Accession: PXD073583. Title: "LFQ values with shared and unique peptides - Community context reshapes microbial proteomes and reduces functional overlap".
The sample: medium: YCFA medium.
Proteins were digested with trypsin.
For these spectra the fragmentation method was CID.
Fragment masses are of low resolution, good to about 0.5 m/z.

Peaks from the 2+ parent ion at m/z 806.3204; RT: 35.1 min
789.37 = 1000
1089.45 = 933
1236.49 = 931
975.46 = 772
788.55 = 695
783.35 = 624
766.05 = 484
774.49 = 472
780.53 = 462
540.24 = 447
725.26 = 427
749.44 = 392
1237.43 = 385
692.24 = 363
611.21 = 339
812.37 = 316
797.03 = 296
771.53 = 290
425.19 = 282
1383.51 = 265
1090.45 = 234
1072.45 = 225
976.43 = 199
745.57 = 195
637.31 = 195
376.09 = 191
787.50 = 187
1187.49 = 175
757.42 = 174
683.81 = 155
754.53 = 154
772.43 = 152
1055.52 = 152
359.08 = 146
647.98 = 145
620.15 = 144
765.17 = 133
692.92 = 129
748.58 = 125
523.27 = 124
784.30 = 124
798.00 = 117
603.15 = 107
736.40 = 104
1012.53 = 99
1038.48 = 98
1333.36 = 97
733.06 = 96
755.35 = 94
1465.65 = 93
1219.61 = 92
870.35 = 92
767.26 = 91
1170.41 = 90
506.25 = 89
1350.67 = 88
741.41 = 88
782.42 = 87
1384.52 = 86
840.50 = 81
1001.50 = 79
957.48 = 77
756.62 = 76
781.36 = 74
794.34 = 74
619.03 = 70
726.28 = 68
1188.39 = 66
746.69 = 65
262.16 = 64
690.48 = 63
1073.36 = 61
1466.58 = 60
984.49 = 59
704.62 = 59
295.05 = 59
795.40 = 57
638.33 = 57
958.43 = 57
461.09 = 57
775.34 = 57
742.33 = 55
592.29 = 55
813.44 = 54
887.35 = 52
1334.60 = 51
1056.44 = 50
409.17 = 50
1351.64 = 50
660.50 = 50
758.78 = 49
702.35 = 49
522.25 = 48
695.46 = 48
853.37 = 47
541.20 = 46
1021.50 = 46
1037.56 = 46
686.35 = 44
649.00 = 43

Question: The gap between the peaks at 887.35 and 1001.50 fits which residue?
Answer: Observed difference: 114.15. Matching residue: asparagine (N). Residue mass: 114.04.

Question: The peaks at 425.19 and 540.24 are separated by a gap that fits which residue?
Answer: The match is aspartate (D): gap 115.05, residue mass 115.03.

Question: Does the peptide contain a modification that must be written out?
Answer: Yes, it bears oxidation on M3.

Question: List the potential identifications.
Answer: NNM[Oxidation]FNYSNADYDK (0.99)

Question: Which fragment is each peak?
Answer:
m/z 262.16: y_2
m/z 425.19: y_3
m/z 540.24: y_4
m/z 611.21: y_5
m/z 725.26: y_6
m/z 812.37: y_7
m/z 975.46: y_8
m/z 1089.45: y_9
m/z 1236.49: y_10
m/z 1383.51: y_11
m/z 692.24: y_11²⁺
m/z 749.44: y_12²⁺
m/z 376.09: b_3
m/z 523.27: b_4
m/z 637.31: b_5
m/z 887.35: b_7
m/z 1001.50: b_8
m/z 1072.45: b_9
m/z 1187.49: b_10
m/z 1465.65: b_12
m/z 522.25: y_4-H2O
m/z 794.34: y_7-H2O
m/z 957.48: y_8-H2O
m/z 359.08: b_3-NH3
m/z 506.25: b_4-NH3
m/z 620.15: b_5-NH3
m/z 870.35: b_7-NH3
m/z 984.49: b_8-NH3
m/z 1170.41: b_10-NH3
m/z 541.20: y_4 M+1
m/z 638.33: b_5 M+1
m/z 726.28: y_6 M+1
m/z 813.44: y_7 M+1
m/z 976.43: y_8 M+1
m/z 1073.36: b_9 M+1
m/z 1090.45: y_9 M+1
m/z 1188.39: b_10 M+1
m/z 1237.43: y_10 M+1
m/z 1384.52: y_11 M+1
m/z 1466.58: b_12 M+1

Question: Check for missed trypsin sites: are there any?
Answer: Missed sites: 0.

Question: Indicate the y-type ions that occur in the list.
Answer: y2, y3, y4, y5, y6, y7, y8, y9, y10, y11 and y12.

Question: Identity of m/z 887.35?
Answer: For m/z 887.35, the assignment is b_7: the first 7 residues (NNMFNYS), charge 1+.

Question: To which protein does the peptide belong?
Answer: Peptide/nickel transport system substrate-binding protein (SAMN02745229_00618, A0A1M5TTC9, Butyrivibrio fibrisolvens), residues 424 to 436.